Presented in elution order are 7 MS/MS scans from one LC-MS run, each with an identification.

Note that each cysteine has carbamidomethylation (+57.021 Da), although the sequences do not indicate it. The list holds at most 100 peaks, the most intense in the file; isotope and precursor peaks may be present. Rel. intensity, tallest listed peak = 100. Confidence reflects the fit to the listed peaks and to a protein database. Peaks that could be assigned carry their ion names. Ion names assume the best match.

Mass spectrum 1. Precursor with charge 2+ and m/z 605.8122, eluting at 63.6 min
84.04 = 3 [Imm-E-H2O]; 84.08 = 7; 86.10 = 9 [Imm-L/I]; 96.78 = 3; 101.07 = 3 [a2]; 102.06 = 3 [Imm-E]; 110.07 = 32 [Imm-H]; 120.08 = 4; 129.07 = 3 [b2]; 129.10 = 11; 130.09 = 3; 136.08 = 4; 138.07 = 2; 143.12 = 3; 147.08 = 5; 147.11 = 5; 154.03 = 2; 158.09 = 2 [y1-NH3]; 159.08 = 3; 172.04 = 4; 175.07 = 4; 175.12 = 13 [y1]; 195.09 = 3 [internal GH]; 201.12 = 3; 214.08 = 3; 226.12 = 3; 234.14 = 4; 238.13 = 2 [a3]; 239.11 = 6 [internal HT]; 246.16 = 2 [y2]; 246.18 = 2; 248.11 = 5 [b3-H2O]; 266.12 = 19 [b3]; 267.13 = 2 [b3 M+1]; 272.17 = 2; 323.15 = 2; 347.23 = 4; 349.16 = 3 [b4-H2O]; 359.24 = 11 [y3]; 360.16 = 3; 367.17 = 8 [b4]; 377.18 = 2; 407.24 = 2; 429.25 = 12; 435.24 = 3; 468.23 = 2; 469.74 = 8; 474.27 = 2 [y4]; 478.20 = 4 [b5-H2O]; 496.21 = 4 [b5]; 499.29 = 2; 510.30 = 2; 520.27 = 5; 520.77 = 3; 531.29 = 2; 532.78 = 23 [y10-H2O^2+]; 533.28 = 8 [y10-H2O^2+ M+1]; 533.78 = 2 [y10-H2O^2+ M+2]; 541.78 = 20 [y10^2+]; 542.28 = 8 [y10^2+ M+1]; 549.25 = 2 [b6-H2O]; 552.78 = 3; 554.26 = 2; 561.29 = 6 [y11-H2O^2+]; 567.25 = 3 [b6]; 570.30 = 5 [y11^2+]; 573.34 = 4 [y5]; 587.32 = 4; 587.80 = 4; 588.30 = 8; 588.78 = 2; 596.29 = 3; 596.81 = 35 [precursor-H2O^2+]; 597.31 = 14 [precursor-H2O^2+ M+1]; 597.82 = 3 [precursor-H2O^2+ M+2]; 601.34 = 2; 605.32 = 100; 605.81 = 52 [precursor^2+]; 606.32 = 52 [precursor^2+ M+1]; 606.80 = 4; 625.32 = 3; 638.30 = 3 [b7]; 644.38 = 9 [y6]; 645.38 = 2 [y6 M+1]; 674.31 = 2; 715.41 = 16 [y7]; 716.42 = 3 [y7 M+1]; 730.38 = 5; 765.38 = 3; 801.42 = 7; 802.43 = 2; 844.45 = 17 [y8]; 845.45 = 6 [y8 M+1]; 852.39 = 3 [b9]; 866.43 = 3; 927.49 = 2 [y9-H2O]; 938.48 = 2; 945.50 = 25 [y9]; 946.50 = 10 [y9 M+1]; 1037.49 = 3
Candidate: AGHTEAAVDLAR 99%

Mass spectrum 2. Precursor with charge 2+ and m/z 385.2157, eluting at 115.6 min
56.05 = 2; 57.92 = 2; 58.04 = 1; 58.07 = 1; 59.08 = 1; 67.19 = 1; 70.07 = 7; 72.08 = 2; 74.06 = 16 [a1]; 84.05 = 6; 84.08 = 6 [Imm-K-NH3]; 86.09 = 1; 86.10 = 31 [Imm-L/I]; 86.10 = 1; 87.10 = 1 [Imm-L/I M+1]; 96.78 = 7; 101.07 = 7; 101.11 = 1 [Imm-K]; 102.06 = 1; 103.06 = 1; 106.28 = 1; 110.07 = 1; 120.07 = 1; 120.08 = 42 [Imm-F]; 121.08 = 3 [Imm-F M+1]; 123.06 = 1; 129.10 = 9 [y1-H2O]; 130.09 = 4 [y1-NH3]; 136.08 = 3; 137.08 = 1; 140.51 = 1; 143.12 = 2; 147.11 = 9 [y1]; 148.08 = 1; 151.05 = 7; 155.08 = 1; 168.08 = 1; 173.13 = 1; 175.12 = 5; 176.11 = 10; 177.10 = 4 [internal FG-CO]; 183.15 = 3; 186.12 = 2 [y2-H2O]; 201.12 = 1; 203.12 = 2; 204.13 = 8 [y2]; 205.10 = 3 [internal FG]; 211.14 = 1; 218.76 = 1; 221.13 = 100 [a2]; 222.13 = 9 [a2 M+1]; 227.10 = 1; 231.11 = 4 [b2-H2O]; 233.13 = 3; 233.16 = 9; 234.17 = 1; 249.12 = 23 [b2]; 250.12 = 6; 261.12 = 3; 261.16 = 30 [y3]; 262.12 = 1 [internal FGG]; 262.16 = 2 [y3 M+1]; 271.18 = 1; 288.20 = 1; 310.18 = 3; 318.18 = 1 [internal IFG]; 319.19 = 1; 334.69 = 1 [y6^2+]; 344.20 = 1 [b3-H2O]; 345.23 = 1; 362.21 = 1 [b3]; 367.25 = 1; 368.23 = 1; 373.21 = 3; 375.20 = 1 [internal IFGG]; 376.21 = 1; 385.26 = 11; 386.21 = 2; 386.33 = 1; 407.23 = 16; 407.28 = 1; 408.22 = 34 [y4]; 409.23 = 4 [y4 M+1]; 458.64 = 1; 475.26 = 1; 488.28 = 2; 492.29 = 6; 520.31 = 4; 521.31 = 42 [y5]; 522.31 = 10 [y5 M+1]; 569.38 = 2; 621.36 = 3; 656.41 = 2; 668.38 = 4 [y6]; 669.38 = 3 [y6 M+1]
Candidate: TFIFGGK 99%

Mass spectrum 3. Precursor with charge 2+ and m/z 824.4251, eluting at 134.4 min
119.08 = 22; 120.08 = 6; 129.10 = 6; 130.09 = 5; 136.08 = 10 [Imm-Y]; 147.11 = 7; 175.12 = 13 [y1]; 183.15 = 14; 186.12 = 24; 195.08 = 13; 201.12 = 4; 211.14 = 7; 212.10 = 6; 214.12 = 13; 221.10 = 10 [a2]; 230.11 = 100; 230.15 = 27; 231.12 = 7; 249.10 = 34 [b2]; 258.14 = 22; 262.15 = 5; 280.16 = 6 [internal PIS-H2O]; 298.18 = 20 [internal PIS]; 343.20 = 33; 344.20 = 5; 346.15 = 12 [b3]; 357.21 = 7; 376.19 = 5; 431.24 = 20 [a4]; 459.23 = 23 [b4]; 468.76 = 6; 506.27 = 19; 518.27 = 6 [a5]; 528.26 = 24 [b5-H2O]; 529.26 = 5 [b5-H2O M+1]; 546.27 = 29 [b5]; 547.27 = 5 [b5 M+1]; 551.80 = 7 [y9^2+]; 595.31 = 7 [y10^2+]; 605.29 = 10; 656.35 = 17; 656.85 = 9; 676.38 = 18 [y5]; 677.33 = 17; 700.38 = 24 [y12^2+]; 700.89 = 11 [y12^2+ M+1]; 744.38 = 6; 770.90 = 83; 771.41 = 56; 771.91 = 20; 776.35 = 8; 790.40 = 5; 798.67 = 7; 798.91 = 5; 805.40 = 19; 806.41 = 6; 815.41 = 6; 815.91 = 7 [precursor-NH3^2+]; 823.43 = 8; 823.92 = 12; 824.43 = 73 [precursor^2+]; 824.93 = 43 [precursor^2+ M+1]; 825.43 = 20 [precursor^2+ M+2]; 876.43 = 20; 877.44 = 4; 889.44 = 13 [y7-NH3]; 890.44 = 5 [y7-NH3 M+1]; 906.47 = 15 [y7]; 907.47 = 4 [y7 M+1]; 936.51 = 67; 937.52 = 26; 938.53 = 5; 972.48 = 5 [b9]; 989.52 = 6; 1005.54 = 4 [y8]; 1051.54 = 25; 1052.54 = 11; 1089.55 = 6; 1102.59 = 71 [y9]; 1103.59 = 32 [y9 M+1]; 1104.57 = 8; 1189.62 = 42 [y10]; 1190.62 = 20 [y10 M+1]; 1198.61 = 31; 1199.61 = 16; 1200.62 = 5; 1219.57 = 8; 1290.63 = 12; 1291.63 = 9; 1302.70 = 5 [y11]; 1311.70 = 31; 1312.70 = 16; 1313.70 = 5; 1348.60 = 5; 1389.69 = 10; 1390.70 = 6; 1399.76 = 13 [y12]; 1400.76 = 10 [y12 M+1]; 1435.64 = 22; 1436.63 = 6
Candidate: (pyro)-QHPISPVTEPLQYR 99%

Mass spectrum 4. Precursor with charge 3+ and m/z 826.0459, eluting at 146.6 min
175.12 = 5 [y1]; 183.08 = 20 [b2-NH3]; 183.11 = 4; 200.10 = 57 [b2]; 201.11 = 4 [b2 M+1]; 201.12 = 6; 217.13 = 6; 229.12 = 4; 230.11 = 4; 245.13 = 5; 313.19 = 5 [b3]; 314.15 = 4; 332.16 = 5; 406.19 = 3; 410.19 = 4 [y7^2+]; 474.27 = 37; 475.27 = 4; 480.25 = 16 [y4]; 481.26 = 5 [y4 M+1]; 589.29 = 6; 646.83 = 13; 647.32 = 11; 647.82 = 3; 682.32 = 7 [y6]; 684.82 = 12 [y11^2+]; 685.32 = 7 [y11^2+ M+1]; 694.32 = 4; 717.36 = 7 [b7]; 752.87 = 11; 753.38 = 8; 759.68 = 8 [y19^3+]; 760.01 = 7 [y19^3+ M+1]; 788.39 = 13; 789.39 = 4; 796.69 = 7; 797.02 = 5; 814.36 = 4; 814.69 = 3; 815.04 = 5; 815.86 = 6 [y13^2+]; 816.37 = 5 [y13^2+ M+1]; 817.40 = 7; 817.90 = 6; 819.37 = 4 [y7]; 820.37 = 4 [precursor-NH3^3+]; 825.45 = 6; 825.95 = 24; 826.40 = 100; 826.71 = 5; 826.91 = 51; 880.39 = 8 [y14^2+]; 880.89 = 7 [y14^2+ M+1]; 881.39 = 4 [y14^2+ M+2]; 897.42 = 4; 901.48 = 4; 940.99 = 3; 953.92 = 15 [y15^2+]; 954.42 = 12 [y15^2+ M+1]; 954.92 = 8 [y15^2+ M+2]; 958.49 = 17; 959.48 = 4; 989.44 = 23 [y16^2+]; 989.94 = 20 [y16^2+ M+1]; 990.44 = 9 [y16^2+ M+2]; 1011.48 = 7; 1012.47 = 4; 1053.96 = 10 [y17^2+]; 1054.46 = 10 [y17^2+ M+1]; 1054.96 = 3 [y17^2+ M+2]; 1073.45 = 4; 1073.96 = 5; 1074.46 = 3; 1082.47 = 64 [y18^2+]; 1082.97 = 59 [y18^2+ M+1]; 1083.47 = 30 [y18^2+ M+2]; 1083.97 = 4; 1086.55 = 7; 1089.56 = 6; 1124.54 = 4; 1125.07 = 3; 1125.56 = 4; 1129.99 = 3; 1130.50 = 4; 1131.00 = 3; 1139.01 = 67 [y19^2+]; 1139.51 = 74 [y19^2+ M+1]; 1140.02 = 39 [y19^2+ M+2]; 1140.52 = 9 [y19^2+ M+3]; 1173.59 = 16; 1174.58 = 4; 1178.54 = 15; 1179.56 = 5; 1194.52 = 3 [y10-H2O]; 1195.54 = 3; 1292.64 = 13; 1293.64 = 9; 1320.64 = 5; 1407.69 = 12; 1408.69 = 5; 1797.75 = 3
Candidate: AQLGEAFEFDRETYHSDGTFR 99%
Probably mixed in: FPSFSQGLAQDPTTR, charge 2, m/z 826.41; its peaks: 245.13 (b2) | 332.16 (b3) | 474.27 (y4) | 589.29 (y5) | 694.32 (b6) | 788.39 (y7) | 958.49 (y9) | 1086.55 (y10) | 1173.59 (y11) | 1178.54 (b11) | 1407.69 (y13)

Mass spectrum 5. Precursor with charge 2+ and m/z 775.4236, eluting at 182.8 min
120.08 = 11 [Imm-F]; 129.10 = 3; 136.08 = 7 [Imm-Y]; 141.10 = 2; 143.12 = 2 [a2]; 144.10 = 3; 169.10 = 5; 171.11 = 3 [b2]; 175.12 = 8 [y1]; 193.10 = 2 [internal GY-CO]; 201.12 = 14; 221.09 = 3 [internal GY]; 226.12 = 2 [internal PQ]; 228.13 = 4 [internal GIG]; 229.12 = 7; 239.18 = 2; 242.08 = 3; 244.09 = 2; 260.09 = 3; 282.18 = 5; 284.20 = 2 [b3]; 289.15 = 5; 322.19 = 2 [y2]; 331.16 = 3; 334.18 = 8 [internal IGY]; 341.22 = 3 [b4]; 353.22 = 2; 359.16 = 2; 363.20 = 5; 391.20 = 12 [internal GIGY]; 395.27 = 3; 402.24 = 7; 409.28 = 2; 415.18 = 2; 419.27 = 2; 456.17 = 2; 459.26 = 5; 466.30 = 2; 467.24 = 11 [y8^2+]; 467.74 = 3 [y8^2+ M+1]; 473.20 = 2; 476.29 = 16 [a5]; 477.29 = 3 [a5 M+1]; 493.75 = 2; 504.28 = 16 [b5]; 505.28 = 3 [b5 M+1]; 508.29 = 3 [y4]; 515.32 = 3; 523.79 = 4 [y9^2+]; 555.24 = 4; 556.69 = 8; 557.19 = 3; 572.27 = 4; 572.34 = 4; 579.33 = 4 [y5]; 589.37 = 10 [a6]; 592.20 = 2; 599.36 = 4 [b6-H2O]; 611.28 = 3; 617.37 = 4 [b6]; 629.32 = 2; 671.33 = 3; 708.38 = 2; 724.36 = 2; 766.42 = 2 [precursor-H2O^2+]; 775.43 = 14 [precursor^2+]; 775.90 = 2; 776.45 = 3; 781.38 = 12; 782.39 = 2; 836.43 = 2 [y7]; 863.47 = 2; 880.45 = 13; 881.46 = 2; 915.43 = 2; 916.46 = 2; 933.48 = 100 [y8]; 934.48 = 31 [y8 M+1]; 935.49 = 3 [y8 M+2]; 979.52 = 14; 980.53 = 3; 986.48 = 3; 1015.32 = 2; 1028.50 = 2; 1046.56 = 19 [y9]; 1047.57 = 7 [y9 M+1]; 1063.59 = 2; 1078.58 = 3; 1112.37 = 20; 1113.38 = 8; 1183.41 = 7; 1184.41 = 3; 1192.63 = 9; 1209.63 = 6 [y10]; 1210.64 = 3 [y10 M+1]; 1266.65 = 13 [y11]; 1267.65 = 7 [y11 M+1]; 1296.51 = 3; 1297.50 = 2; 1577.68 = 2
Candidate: LGIGYLPQEASVFR 99%

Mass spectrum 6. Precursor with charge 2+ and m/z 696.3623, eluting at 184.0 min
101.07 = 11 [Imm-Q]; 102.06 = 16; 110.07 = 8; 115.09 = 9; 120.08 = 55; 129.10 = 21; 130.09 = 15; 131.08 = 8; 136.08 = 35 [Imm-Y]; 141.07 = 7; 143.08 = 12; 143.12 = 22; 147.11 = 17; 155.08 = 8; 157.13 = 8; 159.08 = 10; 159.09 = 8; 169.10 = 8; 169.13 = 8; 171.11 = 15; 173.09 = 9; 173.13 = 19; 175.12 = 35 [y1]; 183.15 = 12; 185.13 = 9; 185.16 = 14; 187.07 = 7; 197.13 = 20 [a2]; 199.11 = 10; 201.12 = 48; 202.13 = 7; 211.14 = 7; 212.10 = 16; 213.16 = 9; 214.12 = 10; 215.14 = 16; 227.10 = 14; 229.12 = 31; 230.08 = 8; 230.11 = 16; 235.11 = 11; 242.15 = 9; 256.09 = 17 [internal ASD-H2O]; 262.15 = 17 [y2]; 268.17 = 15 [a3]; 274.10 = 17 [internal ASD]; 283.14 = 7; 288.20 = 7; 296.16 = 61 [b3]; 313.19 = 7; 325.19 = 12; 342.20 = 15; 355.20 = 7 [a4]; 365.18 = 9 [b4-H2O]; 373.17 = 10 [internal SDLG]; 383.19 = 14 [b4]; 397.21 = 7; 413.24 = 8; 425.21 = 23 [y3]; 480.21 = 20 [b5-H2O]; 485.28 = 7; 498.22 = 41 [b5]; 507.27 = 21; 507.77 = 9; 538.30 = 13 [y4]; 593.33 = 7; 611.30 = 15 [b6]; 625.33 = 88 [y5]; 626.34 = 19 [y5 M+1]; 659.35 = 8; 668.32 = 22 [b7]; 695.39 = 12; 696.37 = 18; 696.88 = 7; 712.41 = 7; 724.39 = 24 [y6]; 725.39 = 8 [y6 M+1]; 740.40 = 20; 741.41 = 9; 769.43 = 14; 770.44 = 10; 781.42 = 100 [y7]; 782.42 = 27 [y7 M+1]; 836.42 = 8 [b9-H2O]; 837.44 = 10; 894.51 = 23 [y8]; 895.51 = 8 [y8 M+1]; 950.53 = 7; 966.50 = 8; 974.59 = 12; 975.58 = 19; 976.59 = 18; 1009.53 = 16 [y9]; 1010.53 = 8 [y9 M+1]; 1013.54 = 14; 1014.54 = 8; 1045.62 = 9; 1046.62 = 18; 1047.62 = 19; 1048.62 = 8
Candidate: (pyro)-QIASDLGVSLYSR 99%

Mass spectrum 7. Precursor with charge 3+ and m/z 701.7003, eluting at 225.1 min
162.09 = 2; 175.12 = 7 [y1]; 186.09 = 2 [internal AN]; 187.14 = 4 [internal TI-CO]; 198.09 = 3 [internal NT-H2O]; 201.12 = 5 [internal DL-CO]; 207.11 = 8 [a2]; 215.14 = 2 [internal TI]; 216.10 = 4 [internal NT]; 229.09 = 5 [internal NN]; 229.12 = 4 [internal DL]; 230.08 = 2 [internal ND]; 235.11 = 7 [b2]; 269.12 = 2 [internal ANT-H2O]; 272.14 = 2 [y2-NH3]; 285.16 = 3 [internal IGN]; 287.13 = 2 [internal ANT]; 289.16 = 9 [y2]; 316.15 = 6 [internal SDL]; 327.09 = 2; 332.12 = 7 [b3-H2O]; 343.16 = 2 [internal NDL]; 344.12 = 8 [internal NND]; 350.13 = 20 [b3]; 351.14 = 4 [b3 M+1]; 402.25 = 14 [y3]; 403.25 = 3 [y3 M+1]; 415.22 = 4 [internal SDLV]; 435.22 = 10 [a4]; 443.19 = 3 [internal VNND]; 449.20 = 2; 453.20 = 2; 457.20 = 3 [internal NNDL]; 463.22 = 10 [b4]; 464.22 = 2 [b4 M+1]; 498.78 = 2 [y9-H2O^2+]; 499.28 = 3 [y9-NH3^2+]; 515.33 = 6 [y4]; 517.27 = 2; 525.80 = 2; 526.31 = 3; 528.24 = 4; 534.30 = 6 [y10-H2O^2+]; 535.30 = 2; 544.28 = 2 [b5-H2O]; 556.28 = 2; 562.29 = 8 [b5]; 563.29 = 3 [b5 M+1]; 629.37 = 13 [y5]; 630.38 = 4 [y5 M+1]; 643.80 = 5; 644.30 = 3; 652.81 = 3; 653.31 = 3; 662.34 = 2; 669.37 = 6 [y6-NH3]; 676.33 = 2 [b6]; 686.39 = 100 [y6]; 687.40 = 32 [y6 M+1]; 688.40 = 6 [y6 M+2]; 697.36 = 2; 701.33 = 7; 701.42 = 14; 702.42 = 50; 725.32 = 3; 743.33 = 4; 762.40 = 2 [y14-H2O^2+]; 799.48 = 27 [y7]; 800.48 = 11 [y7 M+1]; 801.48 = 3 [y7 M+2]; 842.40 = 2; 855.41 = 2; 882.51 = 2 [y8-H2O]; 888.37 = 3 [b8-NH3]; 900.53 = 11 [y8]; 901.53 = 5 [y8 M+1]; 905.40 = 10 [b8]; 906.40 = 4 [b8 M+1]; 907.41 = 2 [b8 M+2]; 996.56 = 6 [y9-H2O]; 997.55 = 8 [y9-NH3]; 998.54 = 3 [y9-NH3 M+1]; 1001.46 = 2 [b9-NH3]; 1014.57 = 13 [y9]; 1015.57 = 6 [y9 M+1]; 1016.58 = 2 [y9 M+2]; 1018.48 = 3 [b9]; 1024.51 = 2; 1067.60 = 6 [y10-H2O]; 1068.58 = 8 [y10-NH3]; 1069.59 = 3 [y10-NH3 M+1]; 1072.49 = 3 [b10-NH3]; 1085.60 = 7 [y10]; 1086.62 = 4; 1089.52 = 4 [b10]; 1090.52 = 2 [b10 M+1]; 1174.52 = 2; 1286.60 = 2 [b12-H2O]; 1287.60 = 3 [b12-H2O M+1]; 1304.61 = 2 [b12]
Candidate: FSDLVNNDLANTIGNLLNR 99%

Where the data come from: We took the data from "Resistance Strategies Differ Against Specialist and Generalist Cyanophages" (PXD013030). Sample details: organism: Synechococcus; treatment: cyanophage infection. Digested with trypsin. Fragmentation: HCD; instrument: Q Exactive.